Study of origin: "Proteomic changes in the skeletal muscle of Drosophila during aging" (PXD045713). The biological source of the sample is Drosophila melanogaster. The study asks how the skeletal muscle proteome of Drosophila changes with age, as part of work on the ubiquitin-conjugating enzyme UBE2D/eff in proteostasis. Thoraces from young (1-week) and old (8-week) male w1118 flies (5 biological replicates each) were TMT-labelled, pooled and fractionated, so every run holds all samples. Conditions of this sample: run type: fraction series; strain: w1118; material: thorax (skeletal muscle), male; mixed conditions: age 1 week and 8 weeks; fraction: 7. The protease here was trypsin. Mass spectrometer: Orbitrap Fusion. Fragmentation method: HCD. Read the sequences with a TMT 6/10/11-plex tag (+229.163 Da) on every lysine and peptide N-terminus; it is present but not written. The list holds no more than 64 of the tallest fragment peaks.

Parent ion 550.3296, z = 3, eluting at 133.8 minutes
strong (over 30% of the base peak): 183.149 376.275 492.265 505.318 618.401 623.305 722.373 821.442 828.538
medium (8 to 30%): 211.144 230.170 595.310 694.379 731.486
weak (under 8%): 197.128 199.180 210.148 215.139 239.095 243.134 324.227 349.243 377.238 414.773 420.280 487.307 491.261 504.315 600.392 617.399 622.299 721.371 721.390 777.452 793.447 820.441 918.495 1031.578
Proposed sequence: FDMVVPILEK
Est. probability: 99%
Mods: only the fixed ones; Elemental formula: C72[13C]8H131N13[15N]2O19S; Mass error: -0.3 ppm; Intensity explained: 98%; Bonds covered: 9 of 9; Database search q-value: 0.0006; Protein: Integrin linked kinase, isoform A (Ilk, Q9V400); Species: Drosophila melanogaster; Measured neutral mass: 1647.967 Da; Stretches of unproven order: none
Identified fragments:
ion	m/z
b4	722.373
y3	618.401
b3	623.305
y2	505.318
b2	492.265
b5	821.442
int(PI-CO)	183.149
y1	376.275
y5	828.538
a4	694.379
y4	731.486
int(PI)	211.144
whole tag	230.170
a3	595.310
a5	793.447
y5++	414.773
y2-H2O	487.307
b1	377.238
int(PIL)	324.227
b7	1031.578
a1	349.243
y3-H2O	600.392
int(LE-CO)	215.139
b6	918.495
int(LE)	243.134
int(VP)	197.128